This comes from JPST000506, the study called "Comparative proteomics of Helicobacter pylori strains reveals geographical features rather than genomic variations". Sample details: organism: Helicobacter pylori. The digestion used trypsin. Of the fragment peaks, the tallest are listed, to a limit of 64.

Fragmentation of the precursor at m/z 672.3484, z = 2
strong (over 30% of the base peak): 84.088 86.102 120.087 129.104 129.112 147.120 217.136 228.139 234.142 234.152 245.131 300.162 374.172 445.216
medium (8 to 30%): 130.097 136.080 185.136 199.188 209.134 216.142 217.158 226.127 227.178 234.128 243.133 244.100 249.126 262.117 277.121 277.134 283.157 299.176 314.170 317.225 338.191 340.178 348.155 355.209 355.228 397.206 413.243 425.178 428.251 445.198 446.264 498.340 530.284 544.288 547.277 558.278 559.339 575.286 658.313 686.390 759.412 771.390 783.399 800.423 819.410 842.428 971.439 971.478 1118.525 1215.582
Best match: KPFEALNFYSK 0.99
Theoretical neutral mass: 1342.6921 Da | Precursor error: -7.4 ppm | Matched intensity: 30% | Order not fixed by the main ion series: S10-K11
Matched peaks:
- 129.104: y1-H2O
- 209.134: b2-NH3
- 234.142: y2
- 314.170: internal EAL
- 348.155: internal FEA
- 355.209: b3-H2O
- 374.172: internal PFE
- 397.206: y3
- 425.178: internal NFY
- 445.198: internal PFEA
- 544.288: y4
- 547.277: b9-NH3^2
- 658.313: y5
- 686.390: b6
- 771.390: y6
- 783.399: b7-NH3
- 800.423: b7
- 842.428: y7
- 971.478: y8
- 1118.525: y9
- 1215.582: y10